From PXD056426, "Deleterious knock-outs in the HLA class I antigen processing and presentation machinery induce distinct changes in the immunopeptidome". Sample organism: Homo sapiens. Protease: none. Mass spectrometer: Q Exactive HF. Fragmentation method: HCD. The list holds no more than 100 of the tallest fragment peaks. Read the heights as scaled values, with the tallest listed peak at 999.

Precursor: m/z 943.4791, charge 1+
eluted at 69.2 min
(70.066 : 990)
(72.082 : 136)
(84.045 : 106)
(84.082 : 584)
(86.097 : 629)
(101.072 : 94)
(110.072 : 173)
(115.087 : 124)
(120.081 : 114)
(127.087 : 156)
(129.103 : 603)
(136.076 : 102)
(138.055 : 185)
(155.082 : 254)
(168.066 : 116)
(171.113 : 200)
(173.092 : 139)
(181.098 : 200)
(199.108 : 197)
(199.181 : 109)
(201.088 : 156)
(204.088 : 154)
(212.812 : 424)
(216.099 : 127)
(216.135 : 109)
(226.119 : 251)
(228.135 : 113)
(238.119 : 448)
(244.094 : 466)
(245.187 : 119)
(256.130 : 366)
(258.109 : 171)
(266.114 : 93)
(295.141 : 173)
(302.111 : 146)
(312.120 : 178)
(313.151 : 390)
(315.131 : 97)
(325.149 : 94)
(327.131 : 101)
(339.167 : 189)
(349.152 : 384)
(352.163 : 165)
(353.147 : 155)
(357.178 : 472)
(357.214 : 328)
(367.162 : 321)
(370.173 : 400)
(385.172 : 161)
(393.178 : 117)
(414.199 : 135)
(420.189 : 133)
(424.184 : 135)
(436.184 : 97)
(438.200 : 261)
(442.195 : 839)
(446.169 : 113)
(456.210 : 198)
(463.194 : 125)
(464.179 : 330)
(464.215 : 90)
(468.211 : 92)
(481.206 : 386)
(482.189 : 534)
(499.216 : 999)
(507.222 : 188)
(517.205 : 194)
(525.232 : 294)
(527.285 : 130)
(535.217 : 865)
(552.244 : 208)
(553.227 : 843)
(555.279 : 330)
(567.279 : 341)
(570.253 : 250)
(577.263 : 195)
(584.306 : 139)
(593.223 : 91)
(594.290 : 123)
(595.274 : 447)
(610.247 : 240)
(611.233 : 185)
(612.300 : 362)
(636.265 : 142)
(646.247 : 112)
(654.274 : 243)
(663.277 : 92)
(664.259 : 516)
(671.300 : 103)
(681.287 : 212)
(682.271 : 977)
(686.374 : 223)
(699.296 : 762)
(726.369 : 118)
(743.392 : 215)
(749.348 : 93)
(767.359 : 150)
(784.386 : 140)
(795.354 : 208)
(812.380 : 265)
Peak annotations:
  70.066 imm(P)
  84.045 imm(E-H2O)
  86.097 imm(L/I)
  173.092 a2
  201.088 b2
  238.119 internal GPT-H2O
  245.187 y2
  256.130 internal GPT
  258.109 b3
  295.141 internal PTN-H2O
  313.151 internal PTN
  339.167 internal NEI-H2O
  357.178 internal NEI
  370.173 internal GPTN
  385.172 internal EGPT
  438.200 b5-H2O
  442.195 internal PTNE
  456.210 b5
  552.244 b6-H2O
  553.227 b6-NH3
  555.279 internal PTNEI
  570.253 b6
  671.300 a7
  681.287 b7-H2O
  682.271 b7-NH3
  686.374 y6
  699.296 b7
  726.369 y7-NH3
  743.392 y7
  784.386 a8
  795.354 b8-NH3
  812.380 b8
Best hit: AEGPTNEIL
How sure: 0.99
Modifications: none | Cleavages seen: 6 of 8 | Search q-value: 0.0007 | From protein: Thrombospondin type-1 domain-containing protein 4 (THSD4, Q6ZMP0) | Stretches of unproven order: A1-E2, P4-T5